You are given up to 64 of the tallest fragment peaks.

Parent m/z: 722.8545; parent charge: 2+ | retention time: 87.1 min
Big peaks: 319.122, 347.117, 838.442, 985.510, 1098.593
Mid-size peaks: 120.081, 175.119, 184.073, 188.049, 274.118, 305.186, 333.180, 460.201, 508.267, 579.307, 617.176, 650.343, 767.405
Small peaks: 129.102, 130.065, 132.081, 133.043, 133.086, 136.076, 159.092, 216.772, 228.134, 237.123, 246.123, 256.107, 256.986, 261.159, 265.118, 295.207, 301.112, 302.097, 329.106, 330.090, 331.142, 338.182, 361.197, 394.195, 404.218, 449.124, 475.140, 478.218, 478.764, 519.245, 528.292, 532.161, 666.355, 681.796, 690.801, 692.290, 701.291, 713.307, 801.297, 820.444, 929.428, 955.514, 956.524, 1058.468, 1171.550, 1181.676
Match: C(+57.02)WLFATTNLYR (very high, 99%)
Mods: carbamidomethylation on C1 | Chemical formula: C67H97N17O17S | Share of listed intensity explained: 59%
Peaks accounted for: 175.119 = y1, 338.182 = y2, 666.355 = y5, 767.405 = y6, 838.442 = y7, 985.510 = y8, 1098.593 = y9, 347.117 = b2, 460.201 = b3, 329.106 = b2-H2O, 133.043 = a1, 319.122 = a2, 228.134 = int. NL, 261.159 = int. LF, 120.081 = F immonium, 136.076 = Y immonium, 159.092 = W immonium

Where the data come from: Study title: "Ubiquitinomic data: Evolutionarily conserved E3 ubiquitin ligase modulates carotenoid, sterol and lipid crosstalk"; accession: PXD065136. Source species: Phaffia rhodozyma. Sample conditions: strain: CBS 6938; material: cells; time: 12 h culture; extract: K-ε-GG ubiquitin remnant peptide enrichment. Digested with trypsin. Acquired on Q Exactive HF-X with HCD.